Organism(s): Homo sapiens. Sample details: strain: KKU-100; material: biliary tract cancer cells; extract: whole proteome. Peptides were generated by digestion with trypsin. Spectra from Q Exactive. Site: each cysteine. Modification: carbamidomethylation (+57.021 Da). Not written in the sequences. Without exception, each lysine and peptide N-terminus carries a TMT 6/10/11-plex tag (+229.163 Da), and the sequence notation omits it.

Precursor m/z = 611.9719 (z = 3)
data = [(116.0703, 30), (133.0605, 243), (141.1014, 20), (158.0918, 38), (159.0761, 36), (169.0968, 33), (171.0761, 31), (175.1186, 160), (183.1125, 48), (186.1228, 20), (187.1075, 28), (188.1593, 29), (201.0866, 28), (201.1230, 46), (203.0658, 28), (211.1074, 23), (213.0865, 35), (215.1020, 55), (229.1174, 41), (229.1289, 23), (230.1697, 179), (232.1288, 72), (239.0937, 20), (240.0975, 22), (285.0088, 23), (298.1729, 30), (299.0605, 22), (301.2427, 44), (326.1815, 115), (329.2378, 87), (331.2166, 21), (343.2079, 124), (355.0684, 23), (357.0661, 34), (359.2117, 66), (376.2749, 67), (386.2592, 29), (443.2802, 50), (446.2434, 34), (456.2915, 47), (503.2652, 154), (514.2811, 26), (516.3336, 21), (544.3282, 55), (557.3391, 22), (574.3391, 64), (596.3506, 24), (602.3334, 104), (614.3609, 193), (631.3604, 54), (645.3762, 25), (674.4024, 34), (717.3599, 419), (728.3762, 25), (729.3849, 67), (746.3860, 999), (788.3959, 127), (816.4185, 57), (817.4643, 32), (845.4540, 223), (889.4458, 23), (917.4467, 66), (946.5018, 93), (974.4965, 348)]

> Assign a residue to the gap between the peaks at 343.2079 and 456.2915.
They sit 113.0836 apart, and that matches leucine or isoleucine (L/I) (residue mass 113.0841).

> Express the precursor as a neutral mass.
1832.894 Da [(m/z − 1.00728) × 3].

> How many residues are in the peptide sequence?
16 amino acid residues.

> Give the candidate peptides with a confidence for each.
1. ESGVDAETSDGTLPAR (0.99)

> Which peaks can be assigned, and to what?
y1 = 175.12; y3 = 343.21; y4 = 456.29; y5 = 557.34; y6 = 614.36; y7 = 729.38; y8 = 816.42; b1 = 359.21; b2 = 446.24; b3 = 503.27; b4 = 602.33; b5 = 717.36; b6 = 788.40; b7 = 917.45; y1-NH3 = 158.09; y2-NH3 = 229.13; y3-NH3 = 326.18; y6-H2O = 596.35; a1 = 331.22; a4 = 574.34; a7 = 889.45; whole tag = 230.17

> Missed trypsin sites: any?
Missed sites: 0.